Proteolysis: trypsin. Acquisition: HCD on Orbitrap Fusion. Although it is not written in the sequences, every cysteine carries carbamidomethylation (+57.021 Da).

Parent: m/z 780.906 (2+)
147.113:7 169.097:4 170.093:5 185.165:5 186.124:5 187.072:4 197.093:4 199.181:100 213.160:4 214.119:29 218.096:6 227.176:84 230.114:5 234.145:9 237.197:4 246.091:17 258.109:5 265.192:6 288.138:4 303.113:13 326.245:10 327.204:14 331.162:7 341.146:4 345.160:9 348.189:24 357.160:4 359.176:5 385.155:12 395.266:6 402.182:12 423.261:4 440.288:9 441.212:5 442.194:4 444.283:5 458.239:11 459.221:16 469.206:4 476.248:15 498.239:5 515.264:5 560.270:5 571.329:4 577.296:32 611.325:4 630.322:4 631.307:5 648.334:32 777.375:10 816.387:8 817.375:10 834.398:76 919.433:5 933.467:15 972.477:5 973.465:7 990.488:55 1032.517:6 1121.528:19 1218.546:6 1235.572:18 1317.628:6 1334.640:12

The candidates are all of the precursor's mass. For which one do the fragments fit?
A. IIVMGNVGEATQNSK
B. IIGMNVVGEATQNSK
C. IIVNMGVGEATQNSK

Option C: IIVNMGVGEATQNSK.

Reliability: 0.99
Annotated peaks: y1 = 147.113, int(IV-28) = 185.165, int(VN-28) = 186.124, int(GE) = 187.072, a2 = 199.181, int(IV) = 213.160, int(VN) = 214.119, int(NM-28) = 218.096, b2 = 227.176, int(TQ) = 230.114, y2 = 234.145, int(NM) = 246.091, int(GEA) = 258.109, int(MGV) = 288.138, int(NMG) = 303.113, b3 = 326.245, int(IVN) = 327.204, y3-17 = 331.162, int(VNM) = 345.160, y3 = 348.189, int(VNMG) = 402.182, b4-17 = 423.261, b4 = 440.288, y4-18 = 458.239, y4-17 = 459.221, y4 = 476.248, y5-17 = 560.270, b5 = 571.329, y5 = 577.296, b6-17 = 611.325, y6-18 = 630.322, y6-17 = 631.307, y6 = 648.334, y7 = 777.375, y8-18 = 816.387, y8-17 = 817.375, y8 = 834.398, y9 = 933.467, y10-18 = 972.477, y10-17 = 973.465, y10 = 990.488, y11 = 1121.528, y12-17 = 1218.546, y12 = 1235.572, y13 = 1334.640